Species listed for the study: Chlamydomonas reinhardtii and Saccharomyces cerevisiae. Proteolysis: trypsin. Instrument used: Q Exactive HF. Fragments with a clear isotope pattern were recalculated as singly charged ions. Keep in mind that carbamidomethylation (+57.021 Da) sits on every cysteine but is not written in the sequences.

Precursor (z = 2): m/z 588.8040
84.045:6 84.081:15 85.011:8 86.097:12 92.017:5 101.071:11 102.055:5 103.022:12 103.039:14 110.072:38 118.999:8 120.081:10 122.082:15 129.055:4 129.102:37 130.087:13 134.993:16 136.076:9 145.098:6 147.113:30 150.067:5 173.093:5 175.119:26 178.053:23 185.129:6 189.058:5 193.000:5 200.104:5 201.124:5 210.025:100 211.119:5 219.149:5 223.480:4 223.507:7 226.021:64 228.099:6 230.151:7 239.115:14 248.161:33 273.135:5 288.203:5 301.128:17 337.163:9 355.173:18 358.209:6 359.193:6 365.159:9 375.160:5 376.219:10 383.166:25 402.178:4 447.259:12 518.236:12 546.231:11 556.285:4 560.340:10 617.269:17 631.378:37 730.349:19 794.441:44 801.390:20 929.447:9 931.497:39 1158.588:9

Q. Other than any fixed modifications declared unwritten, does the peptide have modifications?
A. None to report.

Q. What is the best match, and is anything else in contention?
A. GSTHYALAQTK
Certainty: 99%

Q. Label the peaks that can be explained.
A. 794.44: y7 | 931.50: y8 | 110.07: imm H | 631.38: y6 | 129.10: y1-H2O | 248.16: y2 | 147.11: y1 | 383.17: b4 | 801.39: b8 | 730.35: b7 | 355.17: a4 | 617.27: b6 | 301.13: int(HY) | 84.08: imm K-NH3 | 239.12: int(TH) | 130.09: y1-NH3 | 447.26: y4 | 86.10: imm L/I | 518.24: a5 | 101.07: imm Q | 546.23: b5 | 376.22: y3 | 560.34: y5 | 136.08: imm Y | 929.45: b9 | 365.16: b4-H2O | 230.15: y2-H2O | 359.19: y3-NH3 | 185.13: int(AL) | 228.10: b3-H2O | 84.05: imm Q-NH3 | 358.21: y3-H2O | 273.14: int(HY-CO) | 211.12: int(TH-CO) | 200.10: int(AQ) | 402.18: int(THY)

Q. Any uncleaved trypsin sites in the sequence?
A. Missed cleavages: none.